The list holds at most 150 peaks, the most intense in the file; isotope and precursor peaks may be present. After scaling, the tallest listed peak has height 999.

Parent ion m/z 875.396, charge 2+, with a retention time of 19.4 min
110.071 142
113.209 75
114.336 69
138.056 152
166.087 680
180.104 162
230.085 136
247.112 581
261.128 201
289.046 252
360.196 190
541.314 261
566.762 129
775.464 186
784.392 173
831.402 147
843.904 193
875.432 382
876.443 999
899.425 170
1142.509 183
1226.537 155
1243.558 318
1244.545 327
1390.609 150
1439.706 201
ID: VM(+15.99)IM(+15.99)TDQDQDGSHIK
ID confidence: 99%
Modified residues: oxidation on M2 and oxidation on M4
Explained intensity: 36%
Backbone bonds with an ion: 7 of 14
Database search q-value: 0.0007
Protein: DNA topoisomerase 2 (Top2, P15348)
Ions assigned:
| m/z | ion |
|---|---|
| 110.071 | H immonium |
| 247.112 | b2 |
| 261.128 | M(+15.99)I internal |
| 360.196 | b3 |
| 541.314 | y5 |
| 784.392 | y7 |
| 899.425 | y8 |
| 1142.509 | y10 |
| 1226.537 | y11-NH3 |
| 1243.558 | y11 |

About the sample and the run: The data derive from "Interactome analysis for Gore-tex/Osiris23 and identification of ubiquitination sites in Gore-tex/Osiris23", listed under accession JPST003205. The biological source of the sample is Drosophila melanogaster. The sample: strain: Schneider 2 (S2) cells; material: cultured cells; medium: Sf-900II serum-free medium. The protease here was trypsin.